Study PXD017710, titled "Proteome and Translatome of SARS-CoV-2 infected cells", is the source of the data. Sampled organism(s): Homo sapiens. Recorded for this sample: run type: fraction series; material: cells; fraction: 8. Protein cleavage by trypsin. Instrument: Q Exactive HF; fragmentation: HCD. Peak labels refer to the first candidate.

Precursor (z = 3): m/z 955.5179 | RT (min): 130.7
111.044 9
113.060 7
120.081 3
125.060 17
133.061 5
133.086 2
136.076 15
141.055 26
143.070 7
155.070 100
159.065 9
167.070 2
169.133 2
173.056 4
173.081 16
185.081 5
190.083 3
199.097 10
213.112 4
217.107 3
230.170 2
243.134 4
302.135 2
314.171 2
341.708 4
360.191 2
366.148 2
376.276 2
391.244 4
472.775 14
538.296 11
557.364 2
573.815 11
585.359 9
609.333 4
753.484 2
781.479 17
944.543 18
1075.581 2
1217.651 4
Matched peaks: [(133.061, "y1"), (190.083, "y2"), (585.359, "b5"), (781.479, "b7"), (944.543, "b8"), (1075.581, "b9"), (1217.651, "b11"), (173.056, "y2-NH3"), (557.364, "a5"), (753.484, "a7"), (302.135, "int TAE"), (314.171, "int AEI"), (360.191, "int PVY"), (366.148, "int YMA"), (136.076, "immonium Y"), (230.170, "intact tag")]
Call: (+229.16)-VGAGAPVYMAAVLEYLTAEILELAGN - very likely, 90%
PTMs: a TMT 6/10/11-plex tag on the N-terminus; Formula: C128[13C]4H211N28[15N]O39S; Mass error: +2.6 ppm; Cleavages seen: 7 of 25; Measured neutral mass: 2863.532 Da; Termini: one end was not made by the enzyme; Residues the ladder does not order: V1-A5, P6-V7, V12-A24